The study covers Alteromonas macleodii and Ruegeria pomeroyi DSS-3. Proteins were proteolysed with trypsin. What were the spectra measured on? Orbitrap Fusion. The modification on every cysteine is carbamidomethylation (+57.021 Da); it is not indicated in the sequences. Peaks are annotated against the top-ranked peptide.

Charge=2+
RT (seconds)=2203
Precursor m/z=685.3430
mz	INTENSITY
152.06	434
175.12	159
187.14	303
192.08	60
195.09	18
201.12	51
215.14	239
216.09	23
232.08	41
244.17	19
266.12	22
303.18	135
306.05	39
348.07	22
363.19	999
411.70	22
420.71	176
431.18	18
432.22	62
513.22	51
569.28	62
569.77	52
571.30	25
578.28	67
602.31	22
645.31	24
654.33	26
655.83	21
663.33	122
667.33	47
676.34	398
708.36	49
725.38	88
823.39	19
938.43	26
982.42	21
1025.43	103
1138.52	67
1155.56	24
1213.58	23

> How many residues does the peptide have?
Residues: 12.

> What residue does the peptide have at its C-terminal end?
Arginine, symbol R.

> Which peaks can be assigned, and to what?
y1 +R = 175.12, y3 +GA = 303.18, y4 +E = 432.22, y6 +HR = 725.38, y6 2+ = 363.19, y7 2+ +D = 420.71, y10 2+ +LSD = 578.28, b2 +TL = 215.14, b6 = 645.31, y5-NH3 = 571.30, y7-H2O 2+ = 411.70, y9-NH3 = 1025.43, y9-NH3 2+ = 513.22, y10-NH3 = 1138.52, y10-H2O 2+ = 569.28, y10-NH3 2+ = 569.77, a2 = 187.14, precursor-H2O 2+ = 676.34, internal-LS = 201.12, internal-LSDD = 431.18

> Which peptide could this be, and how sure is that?
TLLSDDHREGAR
Probability: 0.99

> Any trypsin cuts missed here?
1, on the C-terminal side of R8.

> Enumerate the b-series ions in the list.
b2 and b6.

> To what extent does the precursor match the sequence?
m/z (calc) = 685.3446; error = -2.3 ppm.

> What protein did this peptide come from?
Enoyl-CoA hydratase/isomerase family protein (SPO1971, Q5LRZ9, Ruegeria pomeroyi), residues 250 to 261.